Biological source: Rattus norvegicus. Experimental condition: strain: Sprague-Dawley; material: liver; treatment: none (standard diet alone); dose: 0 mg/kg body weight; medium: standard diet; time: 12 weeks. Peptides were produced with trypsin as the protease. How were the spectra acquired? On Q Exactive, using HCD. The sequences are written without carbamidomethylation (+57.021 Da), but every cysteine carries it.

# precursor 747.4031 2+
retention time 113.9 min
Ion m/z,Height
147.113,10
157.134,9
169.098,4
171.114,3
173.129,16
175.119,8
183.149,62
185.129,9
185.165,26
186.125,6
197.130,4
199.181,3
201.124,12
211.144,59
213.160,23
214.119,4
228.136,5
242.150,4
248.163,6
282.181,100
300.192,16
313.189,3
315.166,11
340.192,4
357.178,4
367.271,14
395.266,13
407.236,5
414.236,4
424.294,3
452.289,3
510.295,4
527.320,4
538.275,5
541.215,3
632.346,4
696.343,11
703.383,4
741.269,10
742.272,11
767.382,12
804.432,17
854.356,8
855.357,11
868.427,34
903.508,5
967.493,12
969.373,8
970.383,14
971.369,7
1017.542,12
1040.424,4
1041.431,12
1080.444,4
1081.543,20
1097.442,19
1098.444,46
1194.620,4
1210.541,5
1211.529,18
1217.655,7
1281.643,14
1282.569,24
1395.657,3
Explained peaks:
ion	m/z
y1 +K	147.113
y3 +M(+15.99)I	407.236
y4 +M	538.275
y6 +SA	696.343
y7 +A	767.382
y8 +T	868.427
y9 +V	967.493
y10 +N	1081.543
y11 +I	1194.620
y12 +S	1281.643
b2 +VL	213.160
b3 +S	300.192
b5 +IN	527.320
y6-CH4SO	632.346
y7-CH4SO	703.383
y8-CH4SO	804.432
y10-CH4SO	1017.542
y12-CH4SO	1217.655
b3-H2O	282.181
b4-H2O	395.266
b5-NH3	510.295
a2	185.165
int(SIN)	315.166
int(SINV)	414.236
Sequence: VLSINVTASAMM(+15.99)IK
Match probability: 85%
Chemical formula: C64H116N16O20S2; Theoretical neutral mass: 1492.7993 Da; Matched intensity: 45%; Cleavages seen: 10 of 13; Protein match: Dehydrogenase/reductase SDR family member 4 (Dhrs4, Q8VID1); Position in protein: 138-151; Residues the ladder does not order: V1-L2, S9-A10, M12-I13